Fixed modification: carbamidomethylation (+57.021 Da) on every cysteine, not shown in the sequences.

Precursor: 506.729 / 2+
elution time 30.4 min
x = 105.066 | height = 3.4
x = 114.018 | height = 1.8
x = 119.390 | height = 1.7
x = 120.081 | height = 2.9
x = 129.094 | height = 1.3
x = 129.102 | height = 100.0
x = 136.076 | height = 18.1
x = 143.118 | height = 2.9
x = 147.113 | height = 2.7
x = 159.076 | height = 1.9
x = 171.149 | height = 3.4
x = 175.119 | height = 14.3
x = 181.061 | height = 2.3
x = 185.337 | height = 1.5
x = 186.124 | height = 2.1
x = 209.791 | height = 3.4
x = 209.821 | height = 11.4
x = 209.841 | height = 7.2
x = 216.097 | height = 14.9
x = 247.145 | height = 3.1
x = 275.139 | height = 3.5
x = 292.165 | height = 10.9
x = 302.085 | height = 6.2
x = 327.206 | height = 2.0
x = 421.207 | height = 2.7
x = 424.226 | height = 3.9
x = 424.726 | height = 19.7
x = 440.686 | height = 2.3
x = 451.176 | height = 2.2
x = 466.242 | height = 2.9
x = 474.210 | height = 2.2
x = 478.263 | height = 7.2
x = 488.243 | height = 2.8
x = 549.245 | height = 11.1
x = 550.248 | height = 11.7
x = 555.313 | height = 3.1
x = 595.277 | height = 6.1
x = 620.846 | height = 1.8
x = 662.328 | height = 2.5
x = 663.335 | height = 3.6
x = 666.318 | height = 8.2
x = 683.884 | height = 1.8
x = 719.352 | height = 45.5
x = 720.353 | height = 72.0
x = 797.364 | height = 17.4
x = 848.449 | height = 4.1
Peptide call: SQMAEGYAR [99%]
Mods: none
Formula: C41H65N13O15S
Calculated monoisotopic mass: 1011.4444 Da
Explained intensity: 18%
Bond coverage: 5 of 8
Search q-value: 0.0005
Organism: Liquorilactobacillus hordei
Observed mass: 1011.443 Da
Order taken from the database: S1-Q2, G6-A8
Ion assignments: 136.076 = imm. Y; 175.119 = y1; 216.097 = b2; 466.242 = y4; 595.277 = y5; 666.318 = y6; 797.364 = y7

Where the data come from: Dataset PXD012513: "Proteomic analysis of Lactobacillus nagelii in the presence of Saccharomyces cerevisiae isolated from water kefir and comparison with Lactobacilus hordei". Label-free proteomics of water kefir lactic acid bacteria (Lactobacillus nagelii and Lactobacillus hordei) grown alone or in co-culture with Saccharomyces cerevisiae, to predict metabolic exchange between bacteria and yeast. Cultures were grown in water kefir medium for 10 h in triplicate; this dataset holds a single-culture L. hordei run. The sample: organism: Liquorilactobacillus hordei; strain: TMW 1.1822; material: whole culture cells; treatment: none (single culture); time: 10 hour; medium: water kefir medium. Digestion of the proteins employed trypsin. MS instrument: Q Exactive HF | fragmentation: HCD.